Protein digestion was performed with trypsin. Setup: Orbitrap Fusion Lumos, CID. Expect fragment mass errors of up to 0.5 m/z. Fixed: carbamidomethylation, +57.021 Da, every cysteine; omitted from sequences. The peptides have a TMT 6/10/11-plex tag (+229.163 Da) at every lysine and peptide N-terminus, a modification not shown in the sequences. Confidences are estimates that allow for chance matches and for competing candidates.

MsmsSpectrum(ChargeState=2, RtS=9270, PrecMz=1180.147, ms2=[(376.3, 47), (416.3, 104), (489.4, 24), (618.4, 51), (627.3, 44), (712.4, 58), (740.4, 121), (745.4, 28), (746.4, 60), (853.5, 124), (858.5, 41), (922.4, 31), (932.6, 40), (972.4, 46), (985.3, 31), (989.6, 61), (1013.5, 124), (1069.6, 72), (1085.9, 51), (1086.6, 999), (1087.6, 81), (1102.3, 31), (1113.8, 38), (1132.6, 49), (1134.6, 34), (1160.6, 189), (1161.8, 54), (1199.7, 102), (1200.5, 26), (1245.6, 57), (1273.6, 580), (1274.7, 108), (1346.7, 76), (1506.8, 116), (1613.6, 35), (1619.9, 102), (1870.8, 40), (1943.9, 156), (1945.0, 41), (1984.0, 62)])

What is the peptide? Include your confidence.
GEPGGILCFLPGWQEIK [0.99]

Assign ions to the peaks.
y1 (376.3); b2 (416.3); y2 (489.4); y3 (618.4); b5 (627.3); a6 (712.4); b6 (740.4); y4 (746.4); b7 (853.5); y5 (932.6); y6 (989.6); b8 (1013.5); y7-NH3 (1069.6); y7 (1086.6); y7 iso1 (1087.6); a9 (1132.6); b9 (1160.6); y8 (1199.7); y8 iso1 (1200.5); a10 (1245.6); b10 (1273.6); b10 iso1 (1274.7); y9 (1346.7); y10 (1506.8); y11 (1619.9); b15 (1870.8); y15 (1943.9); y15 iso1 (1945.0); b16 (1984.0)

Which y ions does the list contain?
y1, y2, y3, y4, y5, y6, y7, y8, y9, y10, y11 and y15.

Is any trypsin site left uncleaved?
The peptide contains none.

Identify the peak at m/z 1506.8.
m/z 1506.8 is assigned as y10, that is, the last 10 residues (CFLPGWQEIK), charge 1+.